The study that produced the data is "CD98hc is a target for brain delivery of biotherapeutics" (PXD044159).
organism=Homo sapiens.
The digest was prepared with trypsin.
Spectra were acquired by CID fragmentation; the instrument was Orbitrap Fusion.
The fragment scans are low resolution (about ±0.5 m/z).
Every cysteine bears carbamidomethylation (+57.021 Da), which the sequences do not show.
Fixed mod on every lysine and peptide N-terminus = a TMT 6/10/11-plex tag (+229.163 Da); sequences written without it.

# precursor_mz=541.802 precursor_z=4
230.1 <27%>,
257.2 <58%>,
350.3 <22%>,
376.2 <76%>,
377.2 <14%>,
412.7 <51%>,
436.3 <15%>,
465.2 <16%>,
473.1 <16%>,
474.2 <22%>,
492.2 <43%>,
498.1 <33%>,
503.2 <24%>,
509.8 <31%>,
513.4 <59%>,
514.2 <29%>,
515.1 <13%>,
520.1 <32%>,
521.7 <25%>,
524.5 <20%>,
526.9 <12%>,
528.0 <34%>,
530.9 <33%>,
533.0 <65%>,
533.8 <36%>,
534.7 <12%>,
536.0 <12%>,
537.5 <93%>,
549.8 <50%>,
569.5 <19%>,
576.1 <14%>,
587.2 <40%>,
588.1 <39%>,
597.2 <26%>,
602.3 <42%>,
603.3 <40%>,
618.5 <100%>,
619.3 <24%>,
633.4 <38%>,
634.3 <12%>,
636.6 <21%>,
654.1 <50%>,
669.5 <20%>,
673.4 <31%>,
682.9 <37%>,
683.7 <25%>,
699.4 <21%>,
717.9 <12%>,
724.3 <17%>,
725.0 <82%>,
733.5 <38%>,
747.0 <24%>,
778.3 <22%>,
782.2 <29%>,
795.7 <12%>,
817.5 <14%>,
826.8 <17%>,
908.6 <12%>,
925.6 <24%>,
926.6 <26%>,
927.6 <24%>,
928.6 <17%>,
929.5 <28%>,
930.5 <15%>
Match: CLVAGQAHAQVTWHK (confidence 99%)
Calculated monoisotopic mass: 2163.1777 Da | Intensity explained: 49% | Bonds covered: 13 of 14 | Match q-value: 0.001 | Observed mass: 2163.179 Da
Ion assignments:
350.3: y3++
376.2: y1
377.2: y1 13C
412.7: y8+++
465.2: b7++
498.1: y11+++
503.2: b2
513.4: y2
533.8: b8++
537.5: parent-H2O++++
549.8: y7++
569.5: b9++
602.3: b3
618.5: y8++
633.4: b10++
654.1: y9++
673.4: b4
682.9: b11++
699.4: y3
717.9: y10++
733.5: b12++
782.2: y12++
817.5: b13-H2O++
826.8: b13++
929.5: b7
930.5: b7 13C